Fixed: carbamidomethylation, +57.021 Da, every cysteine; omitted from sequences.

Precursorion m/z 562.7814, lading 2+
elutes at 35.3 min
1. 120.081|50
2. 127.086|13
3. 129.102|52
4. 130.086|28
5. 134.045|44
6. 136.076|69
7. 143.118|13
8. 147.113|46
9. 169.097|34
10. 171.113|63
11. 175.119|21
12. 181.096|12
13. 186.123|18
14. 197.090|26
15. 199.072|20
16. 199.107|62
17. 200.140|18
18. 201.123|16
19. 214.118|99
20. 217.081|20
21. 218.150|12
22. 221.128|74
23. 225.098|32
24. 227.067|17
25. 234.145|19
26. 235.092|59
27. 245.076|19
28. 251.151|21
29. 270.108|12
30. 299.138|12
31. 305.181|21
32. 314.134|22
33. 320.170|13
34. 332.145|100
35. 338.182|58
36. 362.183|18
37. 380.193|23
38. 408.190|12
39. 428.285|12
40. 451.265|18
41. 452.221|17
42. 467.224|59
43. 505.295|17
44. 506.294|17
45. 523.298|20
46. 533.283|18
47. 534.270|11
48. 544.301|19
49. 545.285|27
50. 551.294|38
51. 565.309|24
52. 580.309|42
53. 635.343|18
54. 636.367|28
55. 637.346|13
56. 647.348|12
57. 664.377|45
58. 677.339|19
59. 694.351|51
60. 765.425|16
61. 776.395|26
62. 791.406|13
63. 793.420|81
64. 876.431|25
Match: VNISHLEPTD
P(correct): 99%
Elemental formula: C48H77N13O18
Calculated monoisotopic mass: 1123.5510 Da
Matched intensity: 44%
Bond coverage: 6 of 9
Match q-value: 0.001
Peptide ends: one end was not made by the enzyme
Order not shown by the fragments: V1-N2, I3-H5
Assignments: 134.05 y1, 186.12 a2, 197.09 b2-NH3, 214.12 b2, 217.08 y2-H2O, 235.09 y2, 314.13 y3-H2O, 320.17 ISH-H2O internal, 332.15 y3, 338.18 ISH internal, 362.18 HLE-H2O internal, 380.19 HLE internal, 451.27 ISHL internal, 452.22 NISH internal, 467.22 SHLE internal, 523.30 a5, 533.28 b5-H2O, 534.27 b5-NH3, 551.29 b5, 647.35 b6-NH3, 664.38 b6, 765.43 a7, 776.40 b7-NH3, 793.42 b7

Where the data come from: The digest was prepared with trypsin. Fragmentation: HCD; instrument: Orbitrap Exploris 480.